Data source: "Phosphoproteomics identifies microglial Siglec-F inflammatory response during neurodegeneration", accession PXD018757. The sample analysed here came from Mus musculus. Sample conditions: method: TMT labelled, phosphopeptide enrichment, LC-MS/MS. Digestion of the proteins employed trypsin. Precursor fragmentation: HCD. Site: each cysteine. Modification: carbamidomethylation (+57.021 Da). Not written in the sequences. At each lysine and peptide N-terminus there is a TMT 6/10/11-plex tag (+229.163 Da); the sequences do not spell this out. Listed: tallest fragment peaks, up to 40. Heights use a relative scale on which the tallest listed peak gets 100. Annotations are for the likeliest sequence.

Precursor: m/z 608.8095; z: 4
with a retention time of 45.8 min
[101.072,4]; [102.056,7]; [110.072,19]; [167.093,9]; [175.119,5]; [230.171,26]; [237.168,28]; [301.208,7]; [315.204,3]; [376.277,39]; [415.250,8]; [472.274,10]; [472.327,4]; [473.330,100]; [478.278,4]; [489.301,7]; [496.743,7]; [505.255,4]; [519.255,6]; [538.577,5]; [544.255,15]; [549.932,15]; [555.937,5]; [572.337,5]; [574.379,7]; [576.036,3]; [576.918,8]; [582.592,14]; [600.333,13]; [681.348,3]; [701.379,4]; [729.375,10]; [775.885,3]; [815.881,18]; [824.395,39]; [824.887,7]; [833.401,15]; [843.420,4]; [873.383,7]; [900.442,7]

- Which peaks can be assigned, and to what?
  101.072,immonium Q
102.056,immonium E
110.072,immonium H
230.171,tag ion
237.168,y2(2+)
301.208,b1
376.277,y1
415.250,b2
472.274,b3
473.330,y2
478.278,y7-H2O(2+)
519.255,b8(2+)
544.255,b13(3+)
572.337,a4
574.379,y3
582.592,b14(3+)
600.333,b4
681.348,b11-H3PO4(2+)
701.379,a5
729.375,b5
824.395,b14-H3PO4(2+)
843.420,b6
873.383,b14(2+)
900.442,b7

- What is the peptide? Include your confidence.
  ANGQENGHVRS(+79.97)NGDLTPK
Match confidence: confident
Close rivals: none found

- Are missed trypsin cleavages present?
  Yes, 1: after R10.

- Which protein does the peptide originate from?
  MARCKS-related protein (Marcksl1, P28667), residues 26 to 43.

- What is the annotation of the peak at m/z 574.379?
  Peak m/z 574.379 -> y3: the last 3 residues (TPK), charge 1+.